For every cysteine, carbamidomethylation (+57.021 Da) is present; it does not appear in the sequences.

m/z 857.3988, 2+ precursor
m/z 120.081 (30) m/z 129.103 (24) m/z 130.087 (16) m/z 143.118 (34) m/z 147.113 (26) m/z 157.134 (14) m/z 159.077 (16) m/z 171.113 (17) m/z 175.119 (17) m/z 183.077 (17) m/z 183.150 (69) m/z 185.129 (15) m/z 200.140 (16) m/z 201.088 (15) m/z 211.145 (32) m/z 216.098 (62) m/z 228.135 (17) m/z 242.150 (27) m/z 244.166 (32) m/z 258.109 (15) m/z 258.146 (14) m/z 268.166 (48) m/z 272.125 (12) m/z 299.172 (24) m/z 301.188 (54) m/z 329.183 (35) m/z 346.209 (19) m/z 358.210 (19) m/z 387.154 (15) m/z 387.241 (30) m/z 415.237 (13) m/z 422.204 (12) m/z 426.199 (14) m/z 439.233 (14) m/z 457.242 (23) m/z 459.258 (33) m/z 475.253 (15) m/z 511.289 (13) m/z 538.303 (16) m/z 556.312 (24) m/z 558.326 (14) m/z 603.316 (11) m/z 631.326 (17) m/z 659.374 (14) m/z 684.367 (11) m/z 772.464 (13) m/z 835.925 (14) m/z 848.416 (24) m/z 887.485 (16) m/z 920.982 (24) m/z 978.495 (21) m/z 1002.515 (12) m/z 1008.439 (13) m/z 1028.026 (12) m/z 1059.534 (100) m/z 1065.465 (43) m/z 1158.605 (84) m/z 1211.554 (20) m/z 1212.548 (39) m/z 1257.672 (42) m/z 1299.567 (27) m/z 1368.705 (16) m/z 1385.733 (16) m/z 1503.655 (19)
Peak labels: 147.113 is y1 +K, 346.209 is y3 +AQ, 475.253 is y4 +E, 603.316 is y5 +Q, 848.416 is y8 +SSA, 1008.439 is y9 +C, 1065.465 is y10 +G, 1299.567 is y12 +SF, 1503.655 is y14 +GF, 211.145 is b2 +PL, 268.166 is b3 +G, 415.237 is b4 +F, 129.103 is y1-H2O, 130.087 is y1-NH3, 258.146 is y2-NH3, 329.183 is y3-NH3, 457.242 is y4-H2O, 631.326 is b6-H2O, 183.150 is a2, 387.241 is a4, 120.081 is F immonium
Leading candidate: PLGFSFGCSSAQEAQK, 99%
Mods: only the fixed ones | Calculated mass: 1712.7828 Da | Explained intensity: 35% | Cleavages seen: 10 of 15 | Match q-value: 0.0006 | Source protein: Lysine-specific demethylase 3B (KDM3B, Q7LBC6) | Residues: 502-517 | Residues whose order the peaks leave open: P1-L2, S5-F6, S9-A11, A14-Q15

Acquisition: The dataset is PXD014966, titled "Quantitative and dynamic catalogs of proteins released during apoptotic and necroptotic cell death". The specimen is from Homo sapiens. Sample details: time: 7 h; method: label-free. The protein sample was treated with trypsin for digestion. The technique used to fragment the peptides was HCD.